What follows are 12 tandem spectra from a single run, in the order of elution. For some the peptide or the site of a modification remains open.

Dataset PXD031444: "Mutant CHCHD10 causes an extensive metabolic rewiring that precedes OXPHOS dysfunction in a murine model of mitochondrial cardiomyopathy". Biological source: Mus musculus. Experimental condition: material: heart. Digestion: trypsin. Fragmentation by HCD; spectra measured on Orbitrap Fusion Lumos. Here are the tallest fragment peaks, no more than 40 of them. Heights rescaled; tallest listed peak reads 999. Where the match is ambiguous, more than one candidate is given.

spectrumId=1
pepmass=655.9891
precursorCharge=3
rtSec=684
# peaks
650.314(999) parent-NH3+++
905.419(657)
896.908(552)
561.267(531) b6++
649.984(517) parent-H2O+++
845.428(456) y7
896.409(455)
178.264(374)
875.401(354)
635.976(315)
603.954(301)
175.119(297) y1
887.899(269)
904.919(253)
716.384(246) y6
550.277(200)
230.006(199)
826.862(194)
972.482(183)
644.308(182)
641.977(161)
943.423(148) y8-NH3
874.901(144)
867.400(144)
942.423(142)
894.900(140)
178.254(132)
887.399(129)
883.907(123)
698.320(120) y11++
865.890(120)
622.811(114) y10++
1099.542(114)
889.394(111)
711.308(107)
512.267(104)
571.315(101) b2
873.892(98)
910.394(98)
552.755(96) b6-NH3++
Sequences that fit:
- (tmtpro)-HEERQDEHGFISR + a sodium ion in place of a proton (+21.982 Da) (site open) - 40%

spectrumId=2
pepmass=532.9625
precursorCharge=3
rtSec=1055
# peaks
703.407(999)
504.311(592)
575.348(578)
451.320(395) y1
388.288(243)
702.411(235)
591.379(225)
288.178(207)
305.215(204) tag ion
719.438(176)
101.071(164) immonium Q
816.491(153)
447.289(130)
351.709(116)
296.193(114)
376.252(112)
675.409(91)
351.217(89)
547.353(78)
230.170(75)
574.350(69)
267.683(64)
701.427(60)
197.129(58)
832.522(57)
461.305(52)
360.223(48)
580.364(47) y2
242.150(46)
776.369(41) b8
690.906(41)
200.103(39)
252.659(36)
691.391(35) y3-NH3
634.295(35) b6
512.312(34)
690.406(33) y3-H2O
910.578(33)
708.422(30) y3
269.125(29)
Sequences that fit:
- HVEPGNAAIQEK(tmtpro) - 80%

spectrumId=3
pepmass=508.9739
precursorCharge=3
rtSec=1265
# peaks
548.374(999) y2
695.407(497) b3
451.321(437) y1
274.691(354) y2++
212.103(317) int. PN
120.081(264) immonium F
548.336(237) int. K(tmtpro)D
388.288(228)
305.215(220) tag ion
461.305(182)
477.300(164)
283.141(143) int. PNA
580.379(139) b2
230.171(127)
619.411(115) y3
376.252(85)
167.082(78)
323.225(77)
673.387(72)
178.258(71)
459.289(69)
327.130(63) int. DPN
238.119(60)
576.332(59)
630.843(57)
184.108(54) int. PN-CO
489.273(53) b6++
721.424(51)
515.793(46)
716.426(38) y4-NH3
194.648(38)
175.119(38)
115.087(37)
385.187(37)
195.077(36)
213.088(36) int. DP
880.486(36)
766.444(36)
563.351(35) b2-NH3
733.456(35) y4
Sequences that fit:
- FK(tmtpro)DPNAPK(tmtpro) - 99%
Theoretical neutral mass: 1523.8957 Da
Matched intensity: 71%

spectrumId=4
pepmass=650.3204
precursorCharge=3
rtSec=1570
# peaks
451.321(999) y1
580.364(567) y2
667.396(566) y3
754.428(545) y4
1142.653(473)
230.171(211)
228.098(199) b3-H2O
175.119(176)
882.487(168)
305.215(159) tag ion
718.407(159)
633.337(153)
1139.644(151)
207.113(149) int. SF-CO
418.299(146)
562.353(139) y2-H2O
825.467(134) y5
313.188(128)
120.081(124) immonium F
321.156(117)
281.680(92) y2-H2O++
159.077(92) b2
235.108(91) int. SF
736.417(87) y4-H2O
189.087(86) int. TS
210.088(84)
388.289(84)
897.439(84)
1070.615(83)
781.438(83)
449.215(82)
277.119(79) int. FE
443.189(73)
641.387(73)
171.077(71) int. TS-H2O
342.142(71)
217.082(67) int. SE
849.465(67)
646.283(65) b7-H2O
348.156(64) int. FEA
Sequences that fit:
- GTSFEAAATSGGSASSEK(tmtpro) - 90%
Theoretical neutral mass: 1947.9346 Da
Matched intensity: 62%

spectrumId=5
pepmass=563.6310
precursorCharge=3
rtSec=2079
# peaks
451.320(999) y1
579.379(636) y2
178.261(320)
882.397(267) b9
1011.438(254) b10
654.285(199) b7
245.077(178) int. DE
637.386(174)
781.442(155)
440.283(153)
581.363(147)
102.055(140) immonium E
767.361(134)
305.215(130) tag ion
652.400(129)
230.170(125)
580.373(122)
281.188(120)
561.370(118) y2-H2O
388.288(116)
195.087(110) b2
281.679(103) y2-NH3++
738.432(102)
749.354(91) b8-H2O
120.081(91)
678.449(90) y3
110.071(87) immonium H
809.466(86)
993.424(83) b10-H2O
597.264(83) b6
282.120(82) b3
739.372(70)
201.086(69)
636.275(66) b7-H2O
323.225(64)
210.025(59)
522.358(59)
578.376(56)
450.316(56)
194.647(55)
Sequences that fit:
- GHSLSDGLDEVQK(tmtpro) - 99%
Theoretical neutral mass: 1687.8702 Da
Matched intensity: 60%

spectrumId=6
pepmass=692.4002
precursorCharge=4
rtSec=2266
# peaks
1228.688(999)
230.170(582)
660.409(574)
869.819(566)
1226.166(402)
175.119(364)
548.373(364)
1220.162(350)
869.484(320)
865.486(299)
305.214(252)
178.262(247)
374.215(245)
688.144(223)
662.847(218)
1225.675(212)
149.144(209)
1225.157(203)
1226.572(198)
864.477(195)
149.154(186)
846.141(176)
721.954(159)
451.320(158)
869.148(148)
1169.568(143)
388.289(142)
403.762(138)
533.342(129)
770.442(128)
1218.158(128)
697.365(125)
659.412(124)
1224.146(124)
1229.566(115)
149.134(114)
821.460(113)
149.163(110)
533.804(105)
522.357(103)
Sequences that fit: no peptide assigned

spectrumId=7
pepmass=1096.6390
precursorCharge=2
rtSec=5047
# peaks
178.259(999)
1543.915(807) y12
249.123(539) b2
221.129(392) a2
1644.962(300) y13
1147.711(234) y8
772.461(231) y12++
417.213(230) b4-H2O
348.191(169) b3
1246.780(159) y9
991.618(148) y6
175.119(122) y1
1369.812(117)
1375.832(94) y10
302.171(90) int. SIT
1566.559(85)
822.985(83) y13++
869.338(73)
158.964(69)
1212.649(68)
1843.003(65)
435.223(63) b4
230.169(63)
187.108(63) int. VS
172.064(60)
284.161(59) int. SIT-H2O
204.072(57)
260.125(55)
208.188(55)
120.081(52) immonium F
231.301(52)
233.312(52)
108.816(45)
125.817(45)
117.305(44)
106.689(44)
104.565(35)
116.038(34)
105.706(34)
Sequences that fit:
- TFVSITPAEVGVLVGK(tmtpro)DR - 99%
Theoretical neutral mass: 2191.2537 Da
Matched intensity: 64%

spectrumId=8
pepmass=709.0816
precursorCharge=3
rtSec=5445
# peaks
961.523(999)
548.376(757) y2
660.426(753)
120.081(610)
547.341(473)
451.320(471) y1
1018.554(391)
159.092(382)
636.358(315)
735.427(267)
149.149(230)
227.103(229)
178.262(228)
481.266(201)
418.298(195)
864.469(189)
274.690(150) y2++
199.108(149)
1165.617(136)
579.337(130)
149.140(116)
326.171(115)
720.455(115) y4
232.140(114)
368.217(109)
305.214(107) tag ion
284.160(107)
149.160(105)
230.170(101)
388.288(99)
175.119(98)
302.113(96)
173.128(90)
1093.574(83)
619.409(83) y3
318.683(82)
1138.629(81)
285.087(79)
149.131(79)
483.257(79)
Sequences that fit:
- GNPSGIQPDLLISLTAPK(tmtpro) - 60%

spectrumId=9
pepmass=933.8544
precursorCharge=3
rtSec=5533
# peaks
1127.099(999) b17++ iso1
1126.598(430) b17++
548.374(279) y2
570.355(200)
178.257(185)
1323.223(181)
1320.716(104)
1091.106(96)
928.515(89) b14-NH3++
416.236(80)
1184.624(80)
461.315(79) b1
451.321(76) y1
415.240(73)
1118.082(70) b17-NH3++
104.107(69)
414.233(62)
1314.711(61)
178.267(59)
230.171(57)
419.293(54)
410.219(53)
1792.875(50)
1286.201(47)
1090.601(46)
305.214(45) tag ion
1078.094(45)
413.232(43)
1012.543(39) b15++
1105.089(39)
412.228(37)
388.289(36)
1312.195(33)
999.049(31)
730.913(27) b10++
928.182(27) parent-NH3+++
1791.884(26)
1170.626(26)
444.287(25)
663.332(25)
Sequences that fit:
- (tmtpro)-RPFTQNLGLEELGIELDPK(tmtpro), carrying a sodium ion in place of a proton (+21.982 Da) at an undetermined site - 40%

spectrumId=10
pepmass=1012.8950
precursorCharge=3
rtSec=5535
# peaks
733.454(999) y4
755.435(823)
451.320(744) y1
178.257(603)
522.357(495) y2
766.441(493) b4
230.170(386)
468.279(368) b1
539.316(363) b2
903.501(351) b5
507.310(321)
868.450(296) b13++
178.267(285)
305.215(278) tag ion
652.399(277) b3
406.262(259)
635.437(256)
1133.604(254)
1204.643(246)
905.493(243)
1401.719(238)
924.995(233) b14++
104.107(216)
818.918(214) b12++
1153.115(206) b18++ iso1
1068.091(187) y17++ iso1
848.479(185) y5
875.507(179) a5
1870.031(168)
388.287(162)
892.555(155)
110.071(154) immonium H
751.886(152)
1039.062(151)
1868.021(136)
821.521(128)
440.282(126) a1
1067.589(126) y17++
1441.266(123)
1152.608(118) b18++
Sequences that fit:
- (tmtpro)-YALNHPDTVEGLVLINIDPNAK(tmtpro) with a sodium ion in place of a proton (+21.982 Da) (unlocalised) - 90%

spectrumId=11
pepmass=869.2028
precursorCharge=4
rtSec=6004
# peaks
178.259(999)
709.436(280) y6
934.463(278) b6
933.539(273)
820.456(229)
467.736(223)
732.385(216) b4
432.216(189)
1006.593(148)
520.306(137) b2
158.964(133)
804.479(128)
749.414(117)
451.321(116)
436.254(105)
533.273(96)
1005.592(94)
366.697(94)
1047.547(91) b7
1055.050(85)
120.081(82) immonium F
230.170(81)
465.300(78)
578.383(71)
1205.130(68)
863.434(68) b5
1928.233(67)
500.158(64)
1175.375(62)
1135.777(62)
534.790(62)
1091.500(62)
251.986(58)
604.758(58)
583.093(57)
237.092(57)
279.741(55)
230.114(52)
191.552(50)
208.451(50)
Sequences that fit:
- (tmtpro)-SQPDMAIM(ox)AVNSFVK(tmtpro)DC(cam)EDPNPLIR via the M+2 peak - 80%
- (tmtpro)-SQPDMAIM(ox)AVN(deam)SFVK(tmtpro)DC(cam)EDPNPLIR via the M+1 peak - 5%
Either deamidation, or the instrument picked a heavier isotope.

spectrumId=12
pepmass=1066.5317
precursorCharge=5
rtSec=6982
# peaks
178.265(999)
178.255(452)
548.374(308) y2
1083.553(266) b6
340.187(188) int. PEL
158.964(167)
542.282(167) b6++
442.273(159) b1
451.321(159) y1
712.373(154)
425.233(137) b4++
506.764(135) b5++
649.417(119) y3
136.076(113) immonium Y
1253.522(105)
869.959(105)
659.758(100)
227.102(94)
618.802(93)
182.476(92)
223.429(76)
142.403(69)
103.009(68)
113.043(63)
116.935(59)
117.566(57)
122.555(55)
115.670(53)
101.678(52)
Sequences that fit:
- (tmtpro)-HPYFYAPELLYYAEQYNEILTQC(cam)C(cam)AEADK(tmtpro)ESC(cam)LTPK(tmtpro) via the M+1 peak - 50%
- (tmtpro)-HPYFYAPELLYYAEQYN(deam)EILTQC(cam)C(cam)AEADK(tmtpro)ESC(cam)LTPK(tmtpro) - 5%
Either deamidation, or the instrument picked a heavier isotope.